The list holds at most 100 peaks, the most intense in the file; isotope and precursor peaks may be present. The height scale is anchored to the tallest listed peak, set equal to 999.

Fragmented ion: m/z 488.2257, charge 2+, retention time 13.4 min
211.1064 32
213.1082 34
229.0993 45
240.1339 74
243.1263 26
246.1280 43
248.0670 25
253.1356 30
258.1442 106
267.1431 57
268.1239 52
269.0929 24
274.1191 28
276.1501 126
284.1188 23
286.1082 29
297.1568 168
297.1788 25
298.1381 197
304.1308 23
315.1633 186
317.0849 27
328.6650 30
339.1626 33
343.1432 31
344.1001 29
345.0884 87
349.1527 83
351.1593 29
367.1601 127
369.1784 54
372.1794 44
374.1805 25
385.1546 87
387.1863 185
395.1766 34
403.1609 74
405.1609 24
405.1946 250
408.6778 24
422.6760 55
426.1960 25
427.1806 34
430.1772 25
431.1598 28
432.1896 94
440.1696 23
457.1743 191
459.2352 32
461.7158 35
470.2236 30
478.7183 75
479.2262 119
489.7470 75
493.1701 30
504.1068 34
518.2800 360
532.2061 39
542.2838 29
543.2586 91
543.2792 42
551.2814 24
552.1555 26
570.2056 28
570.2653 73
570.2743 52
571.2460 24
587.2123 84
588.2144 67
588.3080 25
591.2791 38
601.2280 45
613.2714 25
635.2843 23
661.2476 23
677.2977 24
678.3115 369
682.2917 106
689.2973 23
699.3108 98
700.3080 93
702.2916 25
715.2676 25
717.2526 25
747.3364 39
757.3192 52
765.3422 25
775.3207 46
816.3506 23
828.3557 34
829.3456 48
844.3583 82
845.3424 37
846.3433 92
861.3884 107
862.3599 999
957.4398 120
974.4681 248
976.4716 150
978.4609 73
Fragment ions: 276.1501 -> y2, 405.1946 -> y3, 518.2800 -> y4, 678.3115 -> y5, 765.3422 -> y6, 862.3599 -> y7, 211.1064 -> b2, 298.1381 -> b3, 571.2460 -> b5, 829.3456 -> b7, 258.1442 -> y2-H2O, 387.1863 -> y3-H2O, 747.3364 -> y6-H2O, 844.3583 -> y7-H2O, 845.3424 -> y7-NH3, 422.6760 -> y7-H2O^2, 682.2917 -> b6-H2O, 543.2586 -> a5, 479.2262 -> p-H2O^2, 246.1280 -> int. C[Carbamidomethyl]L-CO, 248.0670 -> int. SC[Carbamidomethyl], 274.1191 -> int. C[Carbamidomethyl]L, 385.1546 -> int. C[Carbamidomethyl]LE-H2O, 403.1609 -> int. C[Carbamidomethyl]LE, 532.2061 -> int. C[Carbamidomethyl]LEE
Likeliest peptide: LN[Ammonia-loss]SC[Carbamidomethyl]LEEK - medium, 75%

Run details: The sample was obtained from Flavobacterium johnsoniae. Conditions of this sample: medium: CYE medium. Protein cleavage by trypsin. Instrument used: timsTOF Pro.